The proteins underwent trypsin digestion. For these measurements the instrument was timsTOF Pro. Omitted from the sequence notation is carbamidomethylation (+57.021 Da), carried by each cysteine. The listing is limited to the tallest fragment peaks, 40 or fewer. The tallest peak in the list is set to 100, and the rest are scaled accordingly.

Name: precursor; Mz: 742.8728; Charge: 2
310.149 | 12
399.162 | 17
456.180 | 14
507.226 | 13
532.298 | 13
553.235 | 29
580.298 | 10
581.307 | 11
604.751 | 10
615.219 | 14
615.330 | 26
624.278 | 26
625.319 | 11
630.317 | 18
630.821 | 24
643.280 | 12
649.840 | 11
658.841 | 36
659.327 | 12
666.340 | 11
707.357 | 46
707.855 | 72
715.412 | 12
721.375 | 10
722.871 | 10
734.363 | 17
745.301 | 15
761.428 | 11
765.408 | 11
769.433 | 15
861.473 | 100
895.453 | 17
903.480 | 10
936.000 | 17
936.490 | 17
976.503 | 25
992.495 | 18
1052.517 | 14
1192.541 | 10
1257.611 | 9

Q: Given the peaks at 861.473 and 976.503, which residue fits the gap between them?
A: The step is 115.030; aspartate (D) has residue mass 115.027 and matches it.

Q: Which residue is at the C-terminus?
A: K, that is, lysine.

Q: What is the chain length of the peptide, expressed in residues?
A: Its length is 15 residues.

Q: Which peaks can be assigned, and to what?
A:
580.298	y6
861.473	y9 +PLA
976.503	y10 +D
630.317	y12^2 +PW
658.841	y13^2 +G
707.357	y14^2 +P
624.278	b6
992.495	b10
649.840	y13-H2O^2
734.363	parent-NH3^2
399.162	int PWD
553.235	int PGPWD
630.821	y12^2+i
707.855	y14^2+i

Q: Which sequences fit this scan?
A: APGPWDPLASAAGFK - 99%

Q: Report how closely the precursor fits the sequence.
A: The calculated value is m/z 742.8803, and the resulting error is -10.0 ppm.

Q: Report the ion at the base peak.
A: What appears at m/z 861.473 is y9, namely the last 9 residues (PLASAAGFK), charge 1+.

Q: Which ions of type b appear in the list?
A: b6 and b10.